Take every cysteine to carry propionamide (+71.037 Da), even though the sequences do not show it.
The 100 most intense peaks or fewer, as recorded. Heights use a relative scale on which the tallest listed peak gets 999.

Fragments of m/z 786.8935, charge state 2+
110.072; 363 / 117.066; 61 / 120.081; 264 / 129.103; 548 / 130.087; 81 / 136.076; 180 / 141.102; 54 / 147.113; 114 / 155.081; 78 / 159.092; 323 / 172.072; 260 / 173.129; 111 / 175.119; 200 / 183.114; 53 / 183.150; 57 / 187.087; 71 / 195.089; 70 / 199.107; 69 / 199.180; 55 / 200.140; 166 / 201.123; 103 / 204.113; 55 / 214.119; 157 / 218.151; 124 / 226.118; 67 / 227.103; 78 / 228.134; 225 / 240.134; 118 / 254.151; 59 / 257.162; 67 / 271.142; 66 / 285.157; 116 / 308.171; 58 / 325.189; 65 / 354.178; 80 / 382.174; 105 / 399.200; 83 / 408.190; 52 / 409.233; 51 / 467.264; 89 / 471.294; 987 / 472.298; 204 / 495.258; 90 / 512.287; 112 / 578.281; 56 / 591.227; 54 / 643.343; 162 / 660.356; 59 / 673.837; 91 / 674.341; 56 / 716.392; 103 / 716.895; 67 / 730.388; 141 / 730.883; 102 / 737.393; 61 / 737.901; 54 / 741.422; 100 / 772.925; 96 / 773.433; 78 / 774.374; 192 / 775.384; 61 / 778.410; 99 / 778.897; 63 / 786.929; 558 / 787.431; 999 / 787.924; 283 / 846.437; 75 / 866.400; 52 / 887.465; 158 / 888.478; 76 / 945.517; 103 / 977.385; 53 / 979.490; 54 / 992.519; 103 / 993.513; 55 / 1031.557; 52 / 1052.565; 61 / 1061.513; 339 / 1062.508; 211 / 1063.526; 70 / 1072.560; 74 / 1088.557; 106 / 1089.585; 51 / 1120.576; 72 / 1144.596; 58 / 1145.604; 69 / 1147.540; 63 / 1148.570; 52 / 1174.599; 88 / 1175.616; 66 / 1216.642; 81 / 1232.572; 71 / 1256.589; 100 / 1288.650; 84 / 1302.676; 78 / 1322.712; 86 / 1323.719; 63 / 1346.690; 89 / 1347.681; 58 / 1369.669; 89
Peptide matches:
  GNINICLMGDPGVAK: high
Molecular formula: C66H113N19O21S2
Monoisotopic mass: 1571.7800 Da
Error: -4.8 ppm
Intensity explained: 38%
Cleavages seen: 11 of 14
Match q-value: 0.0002
Protein match: DNA replication licensing factor MCM7 (MCM7, P33993)
Fragment ions:
  471.294 y5
  129.103 y1-H2O
  1061.513 y10
  172.072 b2
  228.134 int(GVA)
  1062.508 y10 isotope
  472.298 y5 isotope
  774.374 y8
  200.140 y2-H2O
  643.343 y7
  887.465 y9
  218.151 y2
  285.157 b3
  147.113 y1
  512.287 b5
  382.174 b4-NH3
  201.123 y2-NH3
  1256.589 b12
  495.258 b5-NH3
  1174.599 y11
  1288.650 y12
  399.200 b4
  130.087 y1-NH3
  257.162 a3
  325.189 int(PGVA)
  775.384 y8 isotope
  254.151 int(PGV)

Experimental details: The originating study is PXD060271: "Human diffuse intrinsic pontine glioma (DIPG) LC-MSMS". Sample source (organism): Homo sapiens. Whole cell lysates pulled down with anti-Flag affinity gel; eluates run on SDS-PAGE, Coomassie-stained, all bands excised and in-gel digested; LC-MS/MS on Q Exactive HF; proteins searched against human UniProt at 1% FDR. Digest: trypsin. Precursors were fragmented using HCD; instrument: Q Exactive HF.